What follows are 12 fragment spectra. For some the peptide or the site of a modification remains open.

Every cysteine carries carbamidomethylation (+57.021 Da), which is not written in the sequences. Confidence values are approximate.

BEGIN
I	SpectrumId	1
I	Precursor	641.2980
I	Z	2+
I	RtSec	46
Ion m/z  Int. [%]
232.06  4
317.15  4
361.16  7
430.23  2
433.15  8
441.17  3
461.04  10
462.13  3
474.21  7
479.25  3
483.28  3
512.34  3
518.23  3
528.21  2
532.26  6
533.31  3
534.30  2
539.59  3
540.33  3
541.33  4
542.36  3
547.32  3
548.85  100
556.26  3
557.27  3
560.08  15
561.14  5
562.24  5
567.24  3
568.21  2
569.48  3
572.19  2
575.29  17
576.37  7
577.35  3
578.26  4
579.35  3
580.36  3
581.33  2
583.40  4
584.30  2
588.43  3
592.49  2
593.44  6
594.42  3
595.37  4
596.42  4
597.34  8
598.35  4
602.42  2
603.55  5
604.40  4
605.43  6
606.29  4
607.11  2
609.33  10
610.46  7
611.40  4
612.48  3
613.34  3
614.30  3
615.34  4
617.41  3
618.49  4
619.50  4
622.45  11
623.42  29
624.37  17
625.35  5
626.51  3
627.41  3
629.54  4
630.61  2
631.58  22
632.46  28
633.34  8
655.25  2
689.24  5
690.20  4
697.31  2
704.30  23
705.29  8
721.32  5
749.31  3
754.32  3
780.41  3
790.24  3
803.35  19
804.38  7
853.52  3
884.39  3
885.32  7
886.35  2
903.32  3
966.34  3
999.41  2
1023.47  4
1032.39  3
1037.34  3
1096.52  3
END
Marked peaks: 232.06 [y(2)]; 361.16 [y(3)]; 474.21 [y(4)]; 575.29 [y(5)]; 704.30 [y(6)]; 803.35 [y(7)]; 1023.47 [y(9)]; 578.26 [b(5)]; 461.04 [b(4)-H2O]; 560.08 [b(5)-H2O]; 689.24 [b(6)-H2O]; 790.24 [b(7)-H2O]; 1032.39 [b(9)-H2O]; 632.46 [precursor-H2O++]; 576.37 [y(5) iso1]; 705.29 [y(6) iso1]; 804.38 [y(7) iso1]
Possible sequences:
#1 EQ(deam)GYVETLEGR [95%]
Elemental formula: C54H84N14O22
Precursor mass error: -5.5 ppm
Matched intensity: 27%
Bond coverage: 7 of 10
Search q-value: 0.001

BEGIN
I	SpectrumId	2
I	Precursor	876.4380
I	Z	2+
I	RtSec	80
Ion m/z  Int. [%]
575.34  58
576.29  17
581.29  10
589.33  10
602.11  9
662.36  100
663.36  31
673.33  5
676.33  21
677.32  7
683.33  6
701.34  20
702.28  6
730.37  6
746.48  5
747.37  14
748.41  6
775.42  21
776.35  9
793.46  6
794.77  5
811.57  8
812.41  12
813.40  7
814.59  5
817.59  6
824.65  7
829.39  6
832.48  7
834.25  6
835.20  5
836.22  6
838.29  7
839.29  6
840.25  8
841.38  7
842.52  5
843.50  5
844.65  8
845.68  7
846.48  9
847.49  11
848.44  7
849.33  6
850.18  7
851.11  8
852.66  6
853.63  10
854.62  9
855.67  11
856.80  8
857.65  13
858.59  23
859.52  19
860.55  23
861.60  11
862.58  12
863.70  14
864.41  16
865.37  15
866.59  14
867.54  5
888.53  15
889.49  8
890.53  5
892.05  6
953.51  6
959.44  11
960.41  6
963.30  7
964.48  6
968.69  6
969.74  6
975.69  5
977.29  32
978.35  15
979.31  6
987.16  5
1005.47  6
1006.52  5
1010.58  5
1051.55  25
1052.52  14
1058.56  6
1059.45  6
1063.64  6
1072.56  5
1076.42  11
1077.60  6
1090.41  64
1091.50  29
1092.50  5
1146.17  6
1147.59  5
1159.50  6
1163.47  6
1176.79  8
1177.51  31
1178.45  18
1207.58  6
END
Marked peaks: 575.34 [y(5)]; 662.36 [y(6)]; 775.42 [y(7)]; 888.53 [y(8)]; 1051.55 [y(9)]; 1207.58 [y(11)]; 602.11 [b(6)]; 701.34 [b(7)]; 864.41 [b(8)]; 977.29 [b(9)]; 1090.41 [b(10)]; 1177.51 [b(11)]; 683.33 [b(7)-H2O]; 959.44 [b(9)-H2O]; 1072.56 [b(10)-H2O]; 1159.50 [b(11)-H2O]; 673.33 [a(7)]; 576.29 [y(5) iso1]; 663.36 [y(6) iso1]; 702.28 [b(7) iso1]; 776.35 [y(7) iso1]; 889.49 [y(8) iso1]; 960.41 [b(9)-H2O iso1]; 978.35 [b(9) iso1]; 1052.52 [y(9) iso1]; 1091.50 [b(10) iso1]; 1178.45 [b(11) iso1]
Possible sequences:
#1 (ac)-ACAEAGVYLISPFVGR [35%]

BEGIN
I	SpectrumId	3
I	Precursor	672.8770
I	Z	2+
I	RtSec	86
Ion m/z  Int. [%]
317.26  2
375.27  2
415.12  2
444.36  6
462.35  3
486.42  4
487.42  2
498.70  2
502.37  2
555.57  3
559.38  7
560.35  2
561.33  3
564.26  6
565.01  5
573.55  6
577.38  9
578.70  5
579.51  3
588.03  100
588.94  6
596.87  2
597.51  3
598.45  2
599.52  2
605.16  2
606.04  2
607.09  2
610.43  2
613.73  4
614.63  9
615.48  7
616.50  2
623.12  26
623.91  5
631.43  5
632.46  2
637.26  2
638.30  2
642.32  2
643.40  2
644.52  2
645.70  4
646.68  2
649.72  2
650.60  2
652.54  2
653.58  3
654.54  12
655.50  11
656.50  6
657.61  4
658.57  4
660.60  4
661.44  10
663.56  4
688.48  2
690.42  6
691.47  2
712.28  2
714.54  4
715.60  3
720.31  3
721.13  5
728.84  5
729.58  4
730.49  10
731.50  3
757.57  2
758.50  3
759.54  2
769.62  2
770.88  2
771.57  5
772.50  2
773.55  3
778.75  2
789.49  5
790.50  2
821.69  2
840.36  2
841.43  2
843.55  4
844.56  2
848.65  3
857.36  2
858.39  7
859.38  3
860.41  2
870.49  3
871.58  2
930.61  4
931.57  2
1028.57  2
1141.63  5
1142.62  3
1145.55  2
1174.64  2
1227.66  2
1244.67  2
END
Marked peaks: 631.43 [y(6)]; 730.49 [y(7)]; 843.55 [y(8)]; 930.61 [y(9)]; 588.03 [y(11)++]; 714.54 [b(7)]; 1028.57 [b(10)]; 1141.63 [b(11)]; 597.51 [b(6)-H2O]; 632.46 [y(6) iso1]; 731.50 [y(7) iso1]; 844.56 [y(8) iso1]; 931.57 [y(9) iso1]; 1142.62 [b(11) iso1]
Possible sequences:
#1 GLPFSIVN(deam)QALGK [50%]
#2 GLPFSIVNQ(deam)ALGK [45%]

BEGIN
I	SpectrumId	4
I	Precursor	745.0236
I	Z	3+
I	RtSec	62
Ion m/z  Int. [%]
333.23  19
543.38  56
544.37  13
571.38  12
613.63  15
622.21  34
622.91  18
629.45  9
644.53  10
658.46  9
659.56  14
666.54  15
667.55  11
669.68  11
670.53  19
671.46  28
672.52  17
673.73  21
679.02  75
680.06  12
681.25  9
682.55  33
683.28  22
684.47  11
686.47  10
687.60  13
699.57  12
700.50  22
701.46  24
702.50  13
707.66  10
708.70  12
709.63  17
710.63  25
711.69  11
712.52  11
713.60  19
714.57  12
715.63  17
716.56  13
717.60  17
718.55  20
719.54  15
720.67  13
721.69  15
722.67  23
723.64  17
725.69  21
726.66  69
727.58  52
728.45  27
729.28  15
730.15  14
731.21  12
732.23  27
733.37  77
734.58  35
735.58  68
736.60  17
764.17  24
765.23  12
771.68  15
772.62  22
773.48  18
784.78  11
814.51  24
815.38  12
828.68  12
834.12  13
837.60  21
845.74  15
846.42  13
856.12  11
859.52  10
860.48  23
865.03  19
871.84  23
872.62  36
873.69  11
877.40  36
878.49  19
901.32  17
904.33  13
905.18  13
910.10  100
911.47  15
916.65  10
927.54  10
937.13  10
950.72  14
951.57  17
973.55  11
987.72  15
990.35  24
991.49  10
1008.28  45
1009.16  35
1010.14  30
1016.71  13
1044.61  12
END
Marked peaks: 333.23 [y(3)]; 543.38 [y(5)]; 671.46 [y(6)]; 814.51 [y(7)]; 622.21 [y(11)++]; 679.02 [y(12)++]; 735.58 [y(13)++]; 865.03 [y(15)++]; 877.40 [b(8)]; 544.37 [y(5) iso1]; 815.38 [y(7) iso1]; 878.49 [b(8) iso1]
Possible sequences:
#1 FDGNACVLLNNNSE(me)QPIGTR [45%]
#2 FDGNACVILNNNSE(me)QPIGTR [45%]

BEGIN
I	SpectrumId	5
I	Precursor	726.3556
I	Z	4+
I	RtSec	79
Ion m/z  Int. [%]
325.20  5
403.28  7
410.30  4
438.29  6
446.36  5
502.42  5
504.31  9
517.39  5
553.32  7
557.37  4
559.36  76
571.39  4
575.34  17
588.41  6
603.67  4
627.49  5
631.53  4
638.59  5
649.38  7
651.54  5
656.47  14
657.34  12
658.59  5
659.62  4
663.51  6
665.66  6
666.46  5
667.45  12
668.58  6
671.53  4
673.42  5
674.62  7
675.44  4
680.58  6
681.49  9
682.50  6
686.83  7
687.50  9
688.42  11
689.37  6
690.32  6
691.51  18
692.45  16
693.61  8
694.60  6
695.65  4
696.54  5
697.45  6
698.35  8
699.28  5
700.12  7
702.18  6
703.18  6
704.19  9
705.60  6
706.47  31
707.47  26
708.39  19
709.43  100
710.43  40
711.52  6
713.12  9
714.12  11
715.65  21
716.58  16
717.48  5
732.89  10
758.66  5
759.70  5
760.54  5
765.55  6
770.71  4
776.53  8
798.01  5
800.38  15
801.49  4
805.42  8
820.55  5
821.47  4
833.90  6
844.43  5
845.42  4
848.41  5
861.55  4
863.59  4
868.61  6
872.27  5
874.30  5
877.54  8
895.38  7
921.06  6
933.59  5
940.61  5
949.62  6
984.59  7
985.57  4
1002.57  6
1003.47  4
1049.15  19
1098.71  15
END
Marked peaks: 504.31 [y(4)]; 575.34 [y(5)]; 706.47 [y(6)]; 805.42 [y(7)]; 933.59 [y(8)]; 844.43 [b(8)]; 559.36 [b(10)++]; 656.47 [b(12)++]; 877.54 [b(16)++]; 1049.15 [b(20)++]; 1098.71 [b(21)++]; 688.42 [y(6)-H2O]
Possible sequences:
#1 AEIESNTVICHGVETLSGAQVMATDLR with an M+1 precursor [98%]
Elemental formula: C120H201N35O44S2
Matched intensity: 23%
Bond coverage: 9 of 26
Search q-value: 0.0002

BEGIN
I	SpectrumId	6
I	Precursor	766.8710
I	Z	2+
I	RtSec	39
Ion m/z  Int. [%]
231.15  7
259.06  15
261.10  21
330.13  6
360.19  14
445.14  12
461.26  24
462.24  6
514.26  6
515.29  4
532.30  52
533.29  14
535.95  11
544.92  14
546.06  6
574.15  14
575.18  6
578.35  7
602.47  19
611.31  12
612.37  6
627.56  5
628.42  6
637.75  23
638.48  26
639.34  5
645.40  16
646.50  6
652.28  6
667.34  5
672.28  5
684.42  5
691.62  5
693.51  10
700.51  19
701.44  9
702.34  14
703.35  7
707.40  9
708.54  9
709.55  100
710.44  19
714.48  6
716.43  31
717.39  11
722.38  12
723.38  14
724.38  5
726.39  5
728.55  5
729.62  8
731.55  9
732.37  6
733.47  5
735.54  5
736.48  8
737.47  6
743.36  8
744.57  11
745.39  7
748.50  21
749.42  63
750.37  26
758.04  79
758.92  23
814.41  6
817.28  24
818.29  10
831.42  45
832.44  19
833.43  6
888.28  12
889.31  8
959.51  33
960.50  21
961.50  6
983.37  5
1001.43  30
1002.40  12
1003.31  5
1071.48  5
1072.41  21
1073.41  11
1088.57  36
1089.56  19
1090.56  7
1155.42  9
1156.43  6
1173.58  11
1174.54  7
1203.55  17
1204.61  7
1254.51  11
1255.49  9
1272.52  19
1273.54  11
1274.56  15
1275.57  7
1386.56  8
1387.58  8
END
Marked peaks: no ion series assigned
Possible sequences: no confident match

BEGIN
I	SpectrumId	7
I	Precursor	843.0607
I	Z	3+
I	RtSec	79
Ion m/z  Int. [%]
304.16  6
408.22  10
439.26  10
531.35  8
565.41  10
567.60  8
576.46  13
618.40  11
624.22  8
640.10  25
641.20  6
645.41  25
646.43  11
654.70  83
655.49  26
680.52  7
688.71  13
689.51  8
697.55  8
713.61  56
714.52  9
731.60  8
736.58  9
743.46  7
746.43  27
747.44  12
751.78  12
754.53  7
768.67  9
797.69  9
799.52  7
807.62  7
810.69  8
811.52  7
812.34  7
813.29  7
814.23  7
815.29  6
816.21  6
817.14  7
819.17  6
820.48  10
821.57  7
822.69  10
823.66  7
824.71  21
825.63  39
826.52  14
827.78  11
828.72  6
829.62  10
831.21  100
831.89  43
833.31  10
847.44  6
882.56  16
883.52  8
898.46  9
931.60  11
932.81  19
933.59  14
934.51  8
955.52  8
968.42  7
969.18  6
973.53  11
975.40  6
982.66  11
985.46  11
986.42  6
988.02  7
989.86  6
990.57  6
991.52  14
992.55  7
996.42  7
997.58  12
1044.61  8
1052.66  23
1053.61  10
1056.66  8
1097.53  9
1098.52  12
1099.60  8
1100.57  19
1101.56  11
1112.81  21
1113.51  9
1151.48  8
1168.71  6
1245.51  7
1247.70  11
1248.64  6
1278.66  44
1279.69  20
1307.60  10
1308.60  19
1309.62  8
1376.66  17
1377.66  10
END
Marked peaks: 304.16 [y(2)]; 531.35 [y(4)]; 645.41 [y(5)]; 746.43 [y(6)]; 847.44 [y(7)]; 934.51 [y(8)]; 991.52 [y(9)]; 1151.48 [y(10)]; 576.46 [y(10)++]; 565.41 [b(5)]; 680.52 [b(6)]; 1100.57 [b(10)]; 1247.70 [b(11)]; 1376.66 [b(12)]; 797.69 [b(14)++]; 1112.81 [b(20)++]; 820.48 [b(8)-H2O]; 831.89 [b(15)-H2O++]; 882.56 [b(16)-H2O++]; 646.43 [y(5) iso1]; 747.44 [y(6) iso1]; 992.55 [y(9) iso1]; 1101.56 [b(10) iso1]; 1248.64 [b(11) iso1]; 1377.66 [b(12) iso1]
Possible sequences:
#1 IPLLQN(deam)GTFDFECGSTTNNLER [80%]

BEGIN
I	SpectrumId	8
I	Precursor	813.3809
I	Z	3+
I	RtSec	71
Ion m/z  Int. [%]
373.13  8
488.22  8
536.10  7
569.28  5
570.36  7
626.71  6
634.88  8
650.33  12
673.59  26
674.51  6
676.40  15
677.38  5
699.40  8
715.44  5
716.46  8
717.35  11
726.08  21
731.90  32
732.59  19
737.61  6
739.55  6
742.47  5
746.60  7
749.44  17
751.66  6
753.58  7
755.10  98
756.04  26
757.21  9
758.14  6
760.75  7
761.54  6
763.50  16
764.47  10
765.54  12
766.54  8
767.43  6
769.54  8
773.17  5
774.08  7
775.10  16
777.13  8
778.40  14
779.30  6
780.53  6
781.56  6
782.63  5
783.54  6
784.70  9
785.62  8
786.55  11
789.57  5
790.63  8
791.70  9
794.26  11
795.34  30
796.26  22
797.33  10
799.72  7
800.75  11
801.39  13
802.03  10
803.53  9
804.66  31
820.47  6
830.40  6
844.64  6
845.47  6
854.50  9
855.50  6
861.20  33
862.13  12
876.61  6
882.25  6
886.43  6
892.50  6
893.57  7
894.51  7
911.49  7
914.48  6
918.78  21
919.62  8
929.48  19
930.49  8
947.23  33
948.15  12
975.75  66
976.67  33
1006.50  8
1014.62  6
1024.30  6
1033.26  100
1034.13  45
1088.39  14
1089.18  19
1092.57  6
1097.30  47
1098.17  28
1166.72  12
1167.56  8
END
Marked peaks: 765.54 [y(7)]; 732.59 [y(20)+++]; 1097.30 [b(20)++]; 1006.50 [b(19)-H2O++]
Possible sequences:
#1 NEQDGGDLVYFQGHISP(ox)GVYAR [45%]
#2 NEQDGGDLVYFQGH(ox)ISPGVYAR [25%]

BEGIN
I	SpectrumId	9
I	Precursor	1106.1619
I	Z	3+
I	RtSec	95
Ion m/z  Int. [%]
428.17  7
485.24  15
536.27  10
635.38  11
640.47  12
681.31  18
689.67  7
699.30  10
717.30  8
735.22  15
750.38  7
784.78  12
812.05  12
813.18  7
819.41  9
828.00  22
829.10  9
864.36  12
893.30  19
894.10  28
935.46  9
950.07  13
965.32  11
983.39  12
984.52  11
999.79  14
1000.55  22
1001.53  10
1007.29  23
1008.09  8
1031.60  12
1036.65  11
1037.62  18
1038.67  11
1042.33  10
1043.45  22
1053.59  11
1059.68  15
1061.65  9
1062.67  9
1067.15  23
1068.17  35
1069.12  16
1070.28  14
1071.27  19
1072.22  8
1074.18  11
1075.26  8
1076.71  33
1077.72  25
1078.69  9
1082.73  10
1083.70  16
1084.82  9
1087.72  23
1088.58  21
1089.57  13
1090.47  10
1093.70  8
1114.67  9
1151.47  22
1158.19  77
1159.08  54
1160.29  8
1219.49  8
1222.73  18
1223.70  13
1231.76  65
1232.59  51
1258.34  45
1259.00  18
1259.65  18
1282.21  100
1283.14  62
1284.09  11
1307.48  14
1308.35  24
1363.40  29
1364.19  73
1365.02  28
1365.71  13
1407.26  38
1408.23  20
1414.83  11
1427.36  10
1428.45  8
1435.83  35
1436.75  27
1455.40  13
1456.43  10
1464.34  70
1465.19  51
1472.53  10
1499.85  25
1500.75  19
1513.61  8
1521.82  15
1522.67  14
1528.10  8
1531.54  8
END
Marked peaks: 536.27 [y(4)]; 635.38 [y(5)]; 750.38 [y(6)]; 864.36 [y(7)]; 935.46 [y(8)]; 1036.65 [y(9)]; 1151.47 [y(10)]; 640.47 [y(11)++]; 689.67 [y(12)++]; 812.05 [y(14)++]; 950.07 [y(16)++]; 1007.29 [y(17)++]; 1114.67 [y(19)++]; 1158.19 [y(20)++]; 1231.76 [y(21)++]; 1282.21 [y(22)++]; 1407.26 [y(24)++]; 1435.83 [y(25)++]; 1499.85 [y(27)++]; 1521.82 [b(28)++]; 428.17 [b(5)-H2O]; 485.24 [b(6)-H2O]; 735.22 [b(8)-H2O]; 983.39 [b(10)-H2O]; 1464.34 [y(26)++ or b(27)++]
Possible sequences:
#1 STEAGGSYTFSSQNIYDEVKDTANDVFDVR with an M+1 precursor [85%]
Elemental formula: C142H211N37O55
Matched intensity: 32%
Bond coverage: 20 of 29

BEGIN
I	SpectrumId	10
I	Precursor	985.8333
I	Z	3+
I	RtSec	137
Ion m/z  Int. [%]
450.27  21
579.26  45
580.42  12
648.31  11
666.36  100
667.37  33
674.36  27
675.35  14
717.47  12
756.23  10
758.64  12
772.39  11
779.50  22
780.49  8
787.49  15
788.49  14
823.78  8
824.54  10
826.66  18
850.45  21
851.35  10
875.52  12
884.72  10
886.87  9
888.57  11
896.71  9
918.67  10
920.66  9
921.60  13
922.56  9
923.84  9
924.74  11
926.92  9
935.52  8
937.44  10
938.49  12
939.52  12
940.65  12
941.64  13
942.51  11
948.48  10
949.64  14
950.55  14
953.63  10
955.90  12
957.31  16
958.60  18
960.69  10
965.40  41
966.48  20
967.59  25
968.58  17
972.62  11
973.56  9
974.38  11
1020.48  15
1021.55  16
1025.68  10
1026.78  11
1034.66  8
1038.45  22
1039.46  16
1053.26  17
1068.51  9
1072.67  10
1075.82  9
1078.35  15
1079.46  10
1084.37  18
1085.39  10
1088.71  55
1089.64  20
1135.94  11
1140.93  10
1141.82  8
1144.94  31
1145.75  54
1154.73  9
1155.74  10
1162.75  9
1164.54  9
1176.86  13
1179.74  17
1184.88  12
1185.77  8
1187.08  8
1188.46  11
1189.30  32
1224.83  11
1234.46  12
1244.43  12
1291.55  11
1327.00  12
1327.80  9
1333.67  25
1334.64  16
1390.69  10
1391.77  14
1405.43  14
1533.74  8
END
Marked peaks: 450.27 [y(3)]; 579.26 [y(4)]; 666.36 [y(5)]; 779.50 [y(6)]; 850.45 [y(7)]; 965.40 [y(8)]; 937.44 [b(8)]; 1038.45 [b(9)]; 1333.67 [b(12)]; 1533.74 [b(14)]; 888.57 [b(16)++]; 1088.71 [b(20)++]; 1144.94 [b(21)++]; 1390.69 [b(25)++]; 648.31 [y(5)-H2O]; 948.48 [y(8)-NH3]; 1020.48 [b(9)-H2O]; 1053.26 [y(19)++ or b(19)++]; 1179.74 [y(10) or b(22)-H2O++]; 580.42 [y(4) iso1]; 667.37 [y(5) iso1]; 780.49 [y(6) iso1]; 851.35 [y(7) iso1]; 966.48 [y(8) iso1]; 1039.46 [b(9) iso1]; 1334.64 [b(12) iso1]
Possible sequences:
#1 LGYNWTDSTPVVSLLETLDALSEFQR with an M+1 precursor [99%]
Elemental formula: C133H204N32O44
Matched intensity: 39%
Bond coverage: 12 of 25
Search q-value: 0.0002

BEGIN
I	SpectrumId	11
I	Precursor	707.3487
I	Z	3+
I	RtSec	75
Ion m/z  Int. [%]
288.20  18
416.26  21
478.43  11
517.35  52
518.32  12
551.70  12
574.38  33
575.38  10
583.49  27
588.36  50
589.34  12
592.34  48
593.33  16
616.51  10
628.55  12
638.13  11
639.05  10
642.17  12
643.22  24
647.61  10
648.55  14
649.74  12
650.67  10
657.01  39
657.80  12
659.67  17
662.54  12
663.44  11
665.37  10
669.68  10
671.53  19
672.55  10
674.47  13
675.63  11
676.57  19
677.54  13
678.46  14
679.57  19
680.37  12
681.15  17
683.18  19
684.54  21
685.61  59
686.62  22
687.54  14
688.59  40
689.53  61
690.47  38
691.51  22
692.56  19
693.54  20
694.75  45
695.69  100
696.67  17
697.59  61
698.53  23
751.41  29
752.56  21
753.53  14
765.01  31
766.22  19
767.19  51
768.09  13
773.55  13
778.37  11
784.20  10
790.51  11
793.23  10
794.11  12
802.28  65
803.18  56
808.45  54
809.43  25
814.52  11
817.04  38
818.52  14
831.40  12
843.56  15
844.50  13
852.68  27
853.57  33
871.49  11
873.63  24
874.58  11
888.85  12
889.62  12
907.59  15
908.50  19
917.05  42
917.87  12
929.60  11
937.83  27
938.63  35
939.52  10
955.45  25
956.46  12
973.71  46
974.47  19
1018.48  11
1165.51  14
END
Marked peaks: 288.20 [y(2)]; 416.26 [y(3)]; 517.35 [y(4)]; 588.36 [y(5)]; 751.41 [y(6)]; 808.45 [y(7)]; 955.45 [y(8)]; 551.70 [y(9)++]; 616.51 [y(10)++]; 765.01 [y(13)++]; 814.52 [y(14)++]; 592.34 [b(5)]; 1018.48 [b(9)]; 1165.51 [b(10)]; 583.49 [b(10)++]; 657.01 [b(11)++]; 685.61 [b(12)++]; 767.19 [b(13)++]; 917.05 [b(16)++]; 973.71 [b(17)++]; 871.49 [b(8)-H2O]; 574.38 [b(10)-H2O++ or b(5)-H2O]; 518.32 [y(4) iso1]; 589.34 [y(5) iso1]; 593.33 [b(5) iso1]; 809.43 [y(7) iso1]; 956.46 [y(8) iso1]
Possible sequences:
#1 (ac)-IHAEVPLSEM(ox)FGYATQLR [80%]

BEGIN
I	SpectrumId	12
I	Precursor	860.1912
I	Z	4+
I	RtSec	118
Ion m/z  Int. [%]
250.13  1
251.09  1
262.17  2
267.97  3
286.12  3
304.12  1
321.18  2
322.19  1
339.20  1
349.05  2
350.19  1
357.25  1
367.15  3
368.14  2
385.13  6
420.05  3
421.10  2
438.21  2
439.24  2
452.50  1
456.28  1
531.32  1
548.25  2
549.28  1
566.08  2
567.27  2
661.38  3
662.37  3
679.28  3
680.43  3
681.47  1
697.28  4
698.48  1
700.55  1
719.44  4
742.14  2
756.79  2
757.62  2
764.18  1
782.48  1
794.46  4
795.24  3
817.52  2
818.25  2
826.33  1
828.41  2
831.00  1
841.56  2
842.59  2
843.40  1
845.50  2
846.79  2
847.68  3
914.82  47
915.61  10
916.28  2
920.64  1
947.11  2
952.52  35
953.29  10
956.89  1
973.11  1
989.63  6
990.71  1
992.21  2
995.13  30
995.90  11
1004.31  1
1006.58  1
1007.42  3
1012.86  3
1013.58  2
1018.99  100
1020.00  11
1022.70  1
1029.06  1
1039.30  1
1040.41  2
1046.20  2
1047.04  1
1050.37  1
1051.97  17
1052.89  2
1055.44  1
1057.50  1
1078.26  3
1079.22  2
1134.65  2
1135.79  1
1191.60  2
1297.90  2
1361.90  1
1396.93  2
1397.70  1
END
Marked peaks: 1078.26 [y(20)++]; 914.82 [y(25)+++]; 952.52 [y(26)+++]; 995.13 [y(27)+++]; 1018.99 [y(28)+++]; 1051.97 [y(29)+++]; 286.12 [b(2)]; 385.13 [b(3)]; 697.28 [b(6)]; 367.15 [b(3)-H2O]; 438.21 [b(4)-H2O]; 679.28 [b(6)-H2O]; 680.43 [b(6)-NH3]; 681.47 [b(6)-NH3 iso1]; 698.48 [b(6) iso1]
Possible sequences:
#1 (ac)-ENVAQLFNVLLGDSHGLNIETLDKDVALDSR [75%]

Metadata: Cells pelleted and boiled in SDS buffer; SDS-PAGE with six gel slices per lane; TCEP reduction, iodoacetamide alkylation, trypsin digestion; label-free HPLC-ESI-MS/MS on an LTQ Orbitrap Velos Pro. The peptides come from proteins digested with trypsin. Instrument of acquisition: LTQ Orbitrap Velos. The fragment scans are low resolution (about ±0.5 m/z).